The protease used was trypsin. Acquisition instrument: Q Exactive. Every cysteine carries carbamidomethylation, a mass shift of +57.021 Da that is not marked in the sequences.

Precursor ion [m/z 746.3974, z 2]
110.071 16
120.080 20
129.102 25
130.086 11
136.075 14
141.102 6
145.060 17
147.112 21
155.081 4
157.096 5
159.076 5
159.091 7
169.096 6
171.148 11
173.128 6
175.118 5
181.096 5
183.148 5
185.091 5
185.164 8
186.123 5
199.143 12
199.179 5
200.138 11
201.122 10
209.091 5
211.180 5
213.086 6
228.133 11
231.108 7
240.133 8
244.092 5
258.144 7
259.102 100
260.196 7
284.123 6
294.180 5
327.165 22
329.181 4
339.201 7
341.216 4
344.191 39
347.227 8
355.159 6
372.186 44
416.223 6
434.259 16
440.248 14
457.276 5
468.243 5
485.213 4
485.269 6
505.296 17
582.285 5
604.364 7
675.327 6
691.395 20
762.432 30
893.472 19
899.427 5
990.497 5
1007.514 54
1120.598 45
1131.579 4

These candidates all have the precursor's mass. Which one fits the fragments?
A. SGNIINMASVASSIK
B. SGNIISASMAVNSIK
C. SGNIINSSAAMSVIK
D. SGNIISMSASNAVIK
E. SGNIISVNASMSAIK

A, which is SGNIINMASVASSIK. Totals of matched b and y ions: 15 for A, 10 for B, 9 for C, 8 for D and 8 for E.

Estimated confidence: 99%
Assigned peaks: y1 at 147.112, y2 at 260.196, y3 at 347.227, y4 at 434.259, y5 at 505.296, y6 at 604.364, y7 at 691.395, y8 at 762.432, y9 at 893.472, y10 at 1007.514, y11 at 1120.598, b2 at 145.060, b3 at 259.102, b4 at 372.186, b5 at 485.269, y1-H2O at 129.102, y1-NH3 at 130.086, y10-NH3 at 990.497, b4-NH3 at 355.159, b5-NH3 at 468.243, b6-NH3 at 582.285, a3 at 231.108, a4 at 344.191, a5 at 457.276, int AS at 159.076, int SI-CO at 173.128, int NI-CO at 200.138, int SI at 201.122, int NI at 228.133, int ASV-H2O at 240.133, int ASV at 258.144, int ASVA at 329.181, int NII at 341.216